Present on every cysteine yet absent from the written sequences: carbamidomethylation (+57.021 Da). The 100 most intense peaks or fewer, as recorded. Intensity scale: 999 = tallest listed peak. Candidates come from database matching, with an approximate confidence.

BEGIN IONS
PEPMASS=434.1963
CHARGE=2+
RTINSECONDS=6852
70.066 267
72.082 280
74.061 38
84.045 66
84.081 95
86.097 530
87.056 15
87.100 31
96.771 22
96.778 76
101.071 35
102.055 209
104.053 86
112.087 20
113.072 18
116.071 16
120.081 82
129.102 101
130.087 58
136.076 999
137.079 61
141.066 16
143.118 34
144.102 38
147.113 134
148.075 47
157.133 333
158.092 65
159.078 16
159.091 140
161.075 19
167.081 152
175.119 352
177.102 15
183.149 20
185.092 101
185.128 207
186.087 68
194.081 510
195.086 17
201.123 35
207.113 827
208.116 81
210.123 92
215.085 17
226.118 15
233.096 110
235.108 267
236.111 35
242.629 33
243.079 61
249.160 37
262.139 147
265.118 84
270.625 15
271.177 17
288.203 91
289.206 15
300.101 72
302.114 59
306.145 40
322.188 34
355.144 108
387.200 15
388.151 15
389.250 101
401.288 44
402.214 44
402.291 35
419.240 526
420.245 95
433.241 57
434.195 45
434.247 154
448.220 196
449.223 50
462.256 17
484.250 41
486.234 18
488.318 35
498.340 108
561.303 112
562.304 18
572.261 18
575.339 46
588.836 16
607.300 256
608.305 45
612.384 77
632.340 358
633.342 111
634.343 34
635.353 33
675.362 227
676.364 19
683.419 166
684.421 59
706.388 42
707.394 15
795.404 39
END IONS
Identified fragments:
175.119 y1 +R
322.188 y2 +F
419.240 y3 +P
607.300 y5 +GM
158.092 y1-NH3
402.214 y3-NH3
243.079 b2-H2O
300.101 b3-H2O
102.055 a1
233.096 a2
434.195 precursor++
70.066 immonium P
84.045 immonium E-H2O
104.053 immonium M
112.087 immonium R-NH3
120.081 immonium F
420.245 y3 13C
608.305 y5 13C
First choice: EMGMPFR (confidence 98%)
Elemental formula: C37H58N10O10S2; Precursor mass error: +0.2 ppm; Share of listed intensity explained: 22%; Bond coverage: 4 of 6; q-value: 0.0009; Precursor neutral mass: 866.378 Da

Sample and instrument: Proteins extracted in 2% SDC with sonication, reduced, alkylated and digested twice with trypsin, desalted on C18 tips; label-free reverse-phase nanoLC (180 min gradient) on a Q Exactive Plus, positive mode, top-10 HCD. The sample: organism: Synechococcus; treatment: cyanophage infection. Digestion of the proteins employed trypsin. Method used for fragmentation: HCD.